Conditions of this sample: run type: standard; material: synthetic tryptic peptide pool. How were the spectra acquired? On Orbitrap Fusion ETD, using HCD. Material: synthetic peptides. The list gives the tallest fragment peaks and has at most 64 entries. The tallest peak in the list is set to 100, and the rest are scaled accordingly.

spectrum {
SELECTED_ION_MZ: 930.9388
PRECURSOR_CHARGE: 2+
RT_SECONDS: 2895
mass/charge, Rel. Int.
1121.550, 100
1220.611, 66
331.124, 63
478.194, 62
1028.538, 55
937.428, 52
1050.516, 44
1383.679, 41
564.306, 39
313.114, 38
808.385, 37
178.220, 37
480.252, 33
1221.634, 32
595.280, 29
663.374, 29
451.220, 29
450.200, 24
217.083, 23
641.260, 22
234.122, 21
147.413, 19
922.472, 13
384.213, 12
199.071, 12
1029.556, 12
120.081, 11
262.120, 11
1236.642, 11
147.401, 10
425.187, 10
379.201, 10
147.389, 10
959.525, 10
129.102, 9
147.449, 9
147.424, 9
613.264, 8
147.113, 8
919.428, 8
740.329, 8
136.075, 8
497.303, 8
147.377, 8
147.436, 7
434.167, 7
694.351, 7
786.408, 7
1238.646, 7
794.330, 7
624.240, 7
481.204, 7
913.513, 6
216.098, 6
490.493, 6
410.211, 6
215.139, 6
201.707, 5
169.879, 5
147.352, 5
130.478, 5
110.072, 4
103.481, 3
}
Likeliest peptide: DTNFYVALENVDTTMK
Estimated probability: 99%
Other possibilities: nothing close
PTMs: none
Error: +1.0 ppm
Intensity explained: 67%
Bond coverage: 13 of 15
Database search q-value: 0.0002
Labelled peaks:
* 147.113 = y1
* 379.201 = y3
* 480.252 = y4
* 595.280 = y5
* 694.351 = y6
* 808.385 = y7
* 937.428 = y8
* 1050.516 = y9
* 1121.550 = y10
* 1220.611 = y11
* 1383.679 = y12
* 217.083 = b2
* 331.124 = b3
* 478.194 = b4
* 641.260 = b5
* 740.329 = b6
* 129.102 = y1-H2O
* 919.428 = y8-H2O
* 199.071 = b2-H2O
* 313.114 = b3-H2O
* 624.240 = b5-NH3
* 794.330 = b7-NH3
* 450.200 = a4
* 613.264 = a5
* 216.098 = internal TN
* 234.122 = internal NF-CO
* 262.120 = internal NF
* 410.211 = internal FYV
* 425.187 = internal NFY
* 120.081 = imm(F)
* 136.075 = imm(Y)
* 1221.634 = y11 M+1